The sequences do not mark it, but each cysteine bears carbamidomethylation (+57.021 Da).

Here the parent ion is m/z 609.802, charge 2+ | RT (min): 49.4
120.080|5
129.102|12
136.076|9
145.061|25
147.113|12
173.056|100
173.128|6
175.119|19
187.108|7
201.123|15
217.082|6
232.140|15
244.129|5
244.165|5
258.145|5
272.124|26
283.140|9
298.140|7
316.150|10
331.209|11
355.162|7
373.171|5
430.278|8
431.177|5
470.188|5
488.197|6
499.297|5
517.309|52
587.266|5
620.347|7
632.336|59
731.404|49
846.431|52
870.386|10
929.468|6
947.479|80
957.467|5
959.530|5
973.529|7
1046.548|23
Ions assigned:
y1+ +R 175.119
y2+ +G 232.140
y3+ +V 331.209
y4+ +V 430.278
y5+ +S 517.309
y6+ +D 632.336
y7+ +V 731.404
y8+ +D 846.431
y9+ +T 947.479
y10+ +V 1046.548
b1+ +[Carbamyl]-E 173.056
b2+ +V 272.124
b3+ +T 373.171
b4+ +D 488.197
b5+ +V 587.266
y5-H2O+ 499.297
y9-H2O+ 929.468
b3-H2O+ 355.162
b4-H2O+ 470.188
b8-H2O+ 870.386
a1+ 145.061
a2+ 244.129
internal-VT-CO 173.128
internal-SV 187.108
internal-VT 201.123
internal-TD 217.082
internal-VTD-H2O 298.140
internal-VTD 316.150
internal-TDVD 431.177
Top hit: [Carbamyl]-EVTDVDSVVGR (confidence 0.99)
Theoretical neutral mass: 1217.5888 Da
Matched intensity: 89%
Backbone bonds with an ion: 10 of 10
Protein match: Dedicator of cytokinesis protein 8 (DOCK8, Q8NF50)
Protein's organism: Homo sapiens
Stretches of unproven order: none

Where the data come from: The biological material was derived from Homo sapiens. The sample: clinical group: histologically normal; time: adult; material: CD4+ T cells; extract: basic reversed-phase peptide fractionation; method: basic reversed-phase fractionation, LTQ Orbitrap Elite; fraction: 12. Enzyme: trypsin. Precursors were fragmented using HCD.